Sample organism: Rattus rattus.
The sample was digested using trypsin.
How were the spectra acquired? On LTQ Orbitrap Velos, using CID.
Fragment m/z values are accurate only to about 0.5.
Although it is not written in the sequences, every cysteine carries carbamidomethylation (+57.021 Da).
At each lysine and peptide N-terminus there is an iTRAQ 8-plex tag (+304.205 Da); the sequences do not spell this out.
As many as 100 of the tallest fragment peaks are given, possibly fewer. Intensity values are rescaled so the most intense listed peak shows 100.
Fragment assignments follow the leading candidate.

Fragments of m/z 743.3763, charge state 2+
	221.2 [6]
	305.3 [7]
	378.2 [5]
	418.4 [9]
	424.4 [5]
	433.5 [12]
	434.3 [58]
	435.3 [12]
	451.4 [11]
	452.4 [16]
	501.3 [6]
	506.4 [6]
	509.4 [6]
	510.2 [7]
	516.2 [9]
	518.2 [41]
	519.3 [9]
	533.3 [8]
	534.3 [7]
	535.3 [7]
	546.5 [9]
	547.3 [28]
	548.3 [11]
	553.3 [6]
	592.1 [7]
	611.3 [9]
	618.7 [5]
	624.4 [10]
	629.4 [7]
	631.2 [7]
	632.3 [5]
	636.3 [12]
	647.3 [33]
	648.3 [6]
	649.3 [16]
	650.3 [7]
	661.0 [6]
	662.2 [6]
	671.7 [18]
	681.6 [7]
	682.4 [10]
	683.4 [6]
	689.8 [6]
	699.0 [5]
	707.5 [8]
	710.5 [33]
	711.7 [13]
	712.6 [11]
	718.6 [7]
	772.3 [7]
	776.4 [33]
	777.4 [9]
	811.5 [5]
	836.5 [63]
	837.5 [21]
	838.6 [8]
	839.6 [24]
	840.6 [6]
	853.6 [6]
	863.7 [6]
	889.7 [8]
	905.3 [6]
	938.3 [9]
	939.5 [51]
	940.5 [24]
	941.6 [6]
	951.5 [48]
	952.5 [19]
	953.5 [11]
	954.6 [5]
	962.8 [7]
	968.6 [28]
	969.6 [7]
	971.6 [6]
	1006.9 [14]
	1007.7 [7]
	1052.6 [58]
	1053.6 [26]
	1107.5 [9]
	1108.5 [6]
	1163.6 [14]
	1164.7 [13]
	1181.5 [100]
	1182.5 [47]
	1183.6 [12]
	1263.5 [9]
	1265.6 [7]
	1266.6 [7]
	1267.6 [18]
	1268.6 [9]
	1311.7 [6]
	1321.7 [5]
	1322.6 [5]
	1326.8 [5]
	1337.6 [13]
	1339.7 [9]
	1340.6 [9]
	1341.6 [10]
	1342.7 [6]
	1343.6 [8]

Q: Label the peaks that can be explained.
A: 434.3 -> b1, 1052.6 -> y8, 939.5 -> y7, 518.2 -> y4, 647.3 -> y5, 776.4 -> y6, 710.5 -> b3, 968.6 -> b5, 547.3 -> b2, 1053.6 -> y8 M+1, 839.6 -> b4, 940.5 -> y7 M+1, 711.7 -> b3 M+1, 435.3 -> b1 M+1, 548.3 -> b2 M+1, 682.4 -> a3, 519.3 -> y4 M+1, 777.4 -> y6 M+1, 629.4 -> y5-H2O, 969.6 -> b5 M+1, 840.6 -> b4 M+1, 648.3 -> y5 M+1, 1311.7 -> b8, 501.3 -> y4-NH3, 811.5 -> a4

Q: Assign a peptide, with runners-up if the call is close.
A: ELYEESQQR
Confidence: 99%

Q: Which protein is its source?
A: E3 ubiquitin-protein ligase TTC3 (Ttc3, D3ZSP7, Rattus norvegicus), residues 1633 to 1641.

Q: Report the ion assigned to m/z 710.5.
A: The peak at m/z 710.5 is the ion b3, which here means the first 3 residues (ELY), charge 1+.

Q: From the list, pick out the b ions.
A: b1, b2, b3, b4, b5 and b8.